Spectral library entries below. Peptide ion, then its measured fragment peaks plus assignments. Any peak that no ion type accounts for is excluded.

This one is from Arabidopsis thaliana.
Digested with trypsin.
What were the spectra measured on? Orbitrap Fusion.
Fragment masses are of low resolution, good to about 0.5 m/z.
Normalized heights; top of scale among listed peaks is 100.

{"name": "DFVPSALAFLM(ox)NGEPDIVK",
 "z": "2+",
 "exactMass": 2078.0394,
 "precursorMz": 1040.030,
 "m_z": [147.16, 229.21, 235.17, 246.17, 263.08, 362.17, 431.32, 571.45, 572.38, 700.55, 757.55, 859.72, 871.44, 948.63, 1018.57, 1019.57, 1131.70, 1278.74, 1279.74, 1349.79, 1350.81, 1462.94, 1463.87, 1718.06, 1718.97],
 "int": [16, 8, 25, 18, 55, 12, 12, 57, 17, 10, 15, 100, 15, 11, 22, 17, 20, 32, 18, 24, 22, 12, 14, 13, 15],
 "label": ["y1+", "y2-NH3+", "a2+", "y2+ or b2-NH3+", "b2+", "b3+", "a4+", "y5+", "y5+ M+1", "y6+", "y7+", "y16++", "y8+", "b9+", "y9+", "y9+ M+1", "y10+", "y11+", "y11+ M+1", "y12+", "y12+ M+1", "y13+", "y13+ M+1", "y16+", "y16+ M+1"]}
Match probability: 0.99

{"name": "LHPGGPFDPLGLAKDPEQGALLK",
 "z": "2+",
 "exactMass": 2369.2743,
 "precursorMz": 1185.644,
 "m_z": [234.18, 251.15, 373.31, 405.27, 462.27, 501.40, 559.18, 629.35, 706.33, 821.46, 822.42, 855.54, 856.55, 970.66, 983.71, 1056.37, 1060.88, 1112.89, 1176.94, 1201.72, 1265.67, 1339.79, 1400.84, 1401.85, 1515.81, 1516.90, 1549.92, 1550.92],
 "int": [3, 6, 2, 2, 2, 2, 2, 4, 2, 26, 10, 26, 13, 3, 4, 10, 100, 10, 17, 3, 4, 1, 2, 2, 8, 6, 17, 13],
 "label": ["b2-NH3+", "b2+", "y3+", "b4+", "b5+", "y5+", "b6+", "y6+", "b7+", "b8+", "b8+ M+1", "y8+", "y8+ M+1", "y9+", "y19++", "b21++", "y21++", "b22++", "precursor-H2O++", "b12+", "y12-NH3+", "y13+", "b14+", "b14+ M+1", "b15+", "b15+ M+1", "y15+", "y15+ M+1"]}
Match probability: 0.99

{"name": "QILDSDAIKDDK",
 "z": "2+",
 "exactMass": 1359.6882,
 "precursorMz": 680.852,
 "m_z": [129.10, 147.12, 214.23, 242.29, 244.31, 262.30, 338.26, 355.21, 359.24, 377.20, 446.38, 487.41, 505.46, 560.49, 671.71, 743.36, 804.47, 891.50, 892.64, 988.55, 1006.53, 1007.50, 1082.63, 1101.65, 1119.63, 1120.66, 1197.68],
 "int": [29, 20, 38, 24, 11, 25, 7, 9, 7, 10, 10, 8, 18, 15, 100, 8, 9, 19, 7, 5, 24, 13, 7, 5, 43, 20, 5],
 "label": ["y1-H2O+", "y1+", "a2+", "b2+", "y2-H2O+", "y2+", "b3-NH3+", "b3+", "y3-H2O+", "y3+", "y8++", "y4-H2O+", "y4+", "y10++", "precursor-H2O++", "b7+", "y7+", "y8+", "y8+ M+1", "y9-H2O+", "y9+", "y9+ M+1", "b10-NH3+", "y10-H2O+", "y10+", "y10+ M+1", "b11-NH3+"]}
Match probability: 0.99

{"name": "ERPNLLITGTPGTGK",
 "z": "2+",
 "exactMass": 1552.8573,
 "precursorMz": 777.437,
 "m_z": [129.21, 147.12, 204.20, 269.32, 286.30, 305.30, 362.30, 441.37, 459.36, 460.37, 497.45, 617.52, 768.76, 836.60, 837.53, 937.62, 994.75, 1067.71, 1077.67, 1095.71, 1096.70, 1249.76, 1268.78, 1269.80, 1350.81, 1351.87, 1407.81],
 "int": [13, 11, 13, 8, 11, 5, 5, 9, 55, 16, 5, 10, 100, 14, 8, 7, 6, 7, 8, 38, 24, 4, 9, 7, 7, 4, 5],
 "label": ["y1-H2O+", "y1+", "y2+", "b2-NH3+", "b2+", "y3+", "y4+", "y5-H2O+", "y5+", "y5+ M+1", "b4+", "y7+", "precursor-H2O++", "b7+", "b7+ M+1", "b8+", "b9+", "a10+", "b10-H2O+", "b10+", "b10+ M+1", "b12+", "y13+", "y13+ M+1", "b13+", "b13+ M+1", "b14+"]}
Match probability: 0.98

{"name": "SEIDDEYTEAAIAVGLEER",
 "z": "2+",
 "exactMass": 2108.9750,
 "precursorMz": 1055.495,
 "m_z": [175.25, 217.16, 304.35, 330.30, 433.30, 445.36, 542.37, 546.44, 560.29, 603.46, 604.44, 671.36, 689.40, 690.35, 702.54, 703.49, 773.54, 774.54, 824.46, 834.49, 852.48, 886.61, 887.64, 935.44, 957.67, 958.63, 1028.68, 1029.65, 1046.82, 1135.56, 1153.56, 1154.58, 1157.71, 1158.72, 1224.62, 1258.81, 1259.77, 1337.72, 1421.84, 1422.81, 1550.85, 1551.83],
 "int": [8, 31, 12, 10, 16, 10, 10, 10, 10, 94, 29, 13, 16, 7, 41, 15, 100, 41, 8, 7, 12, 49, 23, 10, 51, 28, 49, 33, 16, 10, 12, 8, 38, 24, 15, 65, 39, 6, 32, 27, 7, 7],
 "label": ["y1+", "b2+", "y2+", "b3+", "y3+", "b4+", "b5-H2O+", "y4+", "b5+", "y5+", "y5+ M+1", "b6-H2O+", "b6+", "b6+ M+1", "y6+", "y6+ M+1", "y7+", "y7+ M+1", "a7+", "b7-H2O+", "b7+", "y8+", "y8+ M+1", "b8-H2O+", "y9+", "y9+ M+1", "y10+", "y10+ M+1", "precursor-H2O++", "b10-H2O+", "b10+", "b10+ M+1", "y11+", "y11+ M+1", "b11+", "y12+", "y12+ M+1", "b12+", "y13+", "y13+ M+1", "y14+", "y14+ M+1"]}
Match probability: 0.99